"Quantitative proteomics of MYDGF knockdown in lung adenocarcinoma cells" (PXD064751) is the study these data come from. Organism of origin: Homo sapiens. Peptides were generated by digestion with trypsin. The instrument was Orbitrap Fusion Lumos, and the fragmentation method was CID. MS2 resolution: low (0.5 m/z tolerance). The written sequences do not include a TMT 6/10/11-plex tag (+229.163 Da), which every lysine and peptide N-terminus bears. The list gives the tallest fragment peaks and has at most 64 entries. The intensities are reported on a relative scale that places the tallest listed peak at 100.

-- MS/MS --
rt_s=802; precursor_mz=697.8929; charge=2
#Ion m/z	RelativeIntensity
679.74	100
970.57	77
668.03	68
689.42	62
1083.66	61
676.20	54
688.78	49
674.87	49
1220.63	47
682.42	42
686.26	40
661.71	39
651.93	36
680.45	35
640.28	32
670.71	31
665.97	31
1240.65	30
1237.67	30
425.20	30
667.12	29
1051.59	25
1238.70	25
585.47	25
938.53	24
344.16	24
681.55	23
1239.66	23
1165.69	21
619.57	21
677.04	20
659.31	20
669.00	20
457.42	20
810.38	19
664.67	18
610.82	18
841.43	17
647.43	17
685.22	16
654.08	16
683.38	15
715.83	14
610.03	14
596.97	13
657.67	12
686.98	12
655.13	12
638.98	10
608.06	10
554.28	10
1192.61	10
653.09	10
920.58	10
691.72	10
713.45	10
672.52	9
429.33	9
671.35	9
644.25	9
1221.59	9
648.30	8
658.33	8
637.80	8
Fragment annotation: 425.20 = y3 +LHR, 554.28 = y4 +E, 682.42 = y5 +Q, 810.38 = y6 +Q, 938.53 = y7 +Q, 1051.59 = y8 +L, 344.16 = b1 +N, 457.42 = b2 +L, 585.47 = b3 +Q, 713.45 = b4 +Q, 841.43 = b5 +Q, 970.57 = b6 +E, 1083.66 = b7 +L, 1220.63 = b8 +H, 429.33 = a2, 688.78 = precursor-H2O 2+, 683.38 = y5 isotope, 1221.59 = b8 isotope
Best hit: NLQQQELHR
Certainty: 0.99
Mods: only the fixed ones
Calculated monoisotopic mass: 1393.7629 Da
Error: +6.0 ppm
Matched intensity: 32%
Cleavages seen: 8 of 8
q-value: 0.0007
Observed mass: 1393.771 Da